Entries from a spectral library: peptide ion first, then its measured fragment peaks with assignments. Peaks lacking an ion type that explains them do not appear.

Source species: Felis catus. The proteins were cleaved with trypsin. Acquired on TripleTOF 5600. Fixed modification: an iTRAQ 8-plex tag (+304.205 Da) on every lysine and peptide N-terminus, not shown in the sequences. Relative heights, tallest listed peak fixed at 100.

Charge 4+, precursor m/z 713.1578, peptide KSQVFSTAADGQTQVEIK
> 101.071 : 8 (Imm-Q)
> 173.056 : 7 (internal DG)
> 186.085 : 10 (internal GQ)
> 369.255 : 11 (b1++)
> 451.318 : 100 (y1)
> 564.394 : 69 (y2)
> 675.427 : 26 (y3-H2O)
> 693.440 : 49 (y3)
> 693.909 : 7 (b7++)
> 720.424 : 19 (b8-H2O++)
> 737.502 : 8 (b1)
> 792.521 : 24 (y4)
> 822.460 : 27 (b10++)
> 915.010 : 8 (b12++)
> 952.589 : 38 (b3)
> 1051.660 : 53 (b4)
> 1198.734 : 35 (b5)
> 1267.758 : 12 (b6-H2O)
> 1285.771 : 18 (b6)
> 1368.794 : 43 (b7-H2O)
> 1457.857 : 38 (b8)
> 1528.894 : 26 (b9)
> 1700.936 : 14 (b11)
Confidence in the match: 99%

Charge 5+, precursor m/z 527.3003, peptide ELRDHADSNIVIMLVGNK
> 104.054 : 4 (Imm-M)
> 110.071 : 20 (Imm-H)
> 434.247 : 9 (b1)
> 565.353 : 9 (y2)
> 605.363 : 4 (y3-NH3)
> 622.375 : 18 (y3)
> 662.839 : 7 (b9-H2O++)
> 721.451 : 5 (y4)
> 818.464 : 5 (b4)
> 1141.590 : 20 (b7)
> 1324.661 : 4 (b9-H2O)
> 1325.646 : 7 (b9-NH3)
> 1342.668 : 100 (b9)
> 1427.751 : 16 (a10)
> 1455.752 : 31 (b10)
> 1554.844 : 14 (b11)
Confidence in the match: 99%

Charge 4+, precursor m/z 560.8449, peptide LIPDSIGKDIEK
> 173.128 : 3 (internal SI-CO)
> 185.092 : 7 (internal PD-CO)
> 201.125 : 3 (internal SI)
> 213.087 : 15 (internal PD)
> 282.109 : 9 (internal PDS-H2O)
> 300.119 : 15 (internal PDS)
> 305.210 : 20 (cleaved tag)
> 390.298 : 13 (a1)
> 418.295 : 100 (b1)
> 451.316 : 18 (y1)
> 503.385 : 9 (a2)
> 531.380 : 52 (b2)
> 548.334 : 2 (internal KD)
> 580.360 : 22 (y2)
> 605.353 : 14 (internal GKD)
> 693.439 : 9 (y3)
> 808.467 : 6 (y4)
> 812.489 : 6 (b5-H2O)
> 830.495 : 6 (b5)
> 1297.794 : 11 (y6)
> 1497.907 : 3 (y8)
> 1547.906 : 3 (b9)
> 1612.936 : 3 (y9)
> 1709.986 : 5 (y10)
Confidence in the match: 99%